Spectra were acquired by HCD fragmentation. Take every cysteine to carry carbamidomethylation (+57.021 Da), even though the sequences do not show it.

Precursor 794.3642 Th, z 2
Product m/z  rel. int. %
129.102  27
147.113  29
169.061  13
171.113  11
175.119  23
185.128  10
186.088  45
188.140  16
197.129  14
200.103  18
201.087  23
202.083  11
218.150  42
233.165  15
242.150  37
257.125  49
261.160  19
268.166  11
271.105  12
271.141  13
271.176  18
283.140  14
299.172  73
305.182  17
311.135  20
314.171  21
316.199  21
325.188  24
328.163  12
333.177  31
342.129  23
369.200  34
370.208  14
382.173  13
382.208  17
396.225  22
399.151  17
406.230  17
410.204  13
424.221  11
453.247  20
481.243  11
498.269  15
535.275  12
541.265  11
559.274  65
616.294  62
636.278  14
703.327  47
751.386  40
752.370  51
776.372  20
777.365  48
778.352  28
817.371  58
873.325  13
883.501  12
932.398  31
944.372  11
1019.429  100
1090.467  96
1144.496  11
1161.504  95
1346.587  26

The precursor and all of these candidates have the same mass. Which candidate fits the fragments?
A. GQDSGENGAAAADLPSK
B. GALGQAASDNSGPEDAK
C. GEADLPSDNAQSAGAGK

(B)

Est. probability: 99%
What each peak is:
ion	m/z
y1-H2O	129.102
y1	147.113
int LG	171.113
int AL	185.128
int GQ	186.088
int QA	200.103
int NS	202.083
y2	218.150
b3	242.150
int GQA	257.125
int QAA	271.141
a4	271.176
b4	299.172
int GQAA	328.163
y3	333.177
int PED	342.129
int ALGQ	370.208
int GPED	399.151
b5-NH3	410.204
b6-NH3	481.243
b6	498.269
y5-H2O	541.265
y5	559.274
y6	616.294
y13-H2O 2+	636.278
y7	703.327
y8	817.371
y9	932.398
y10	1019.429
y11	1090.467
y12	1161.504
y14	1346.587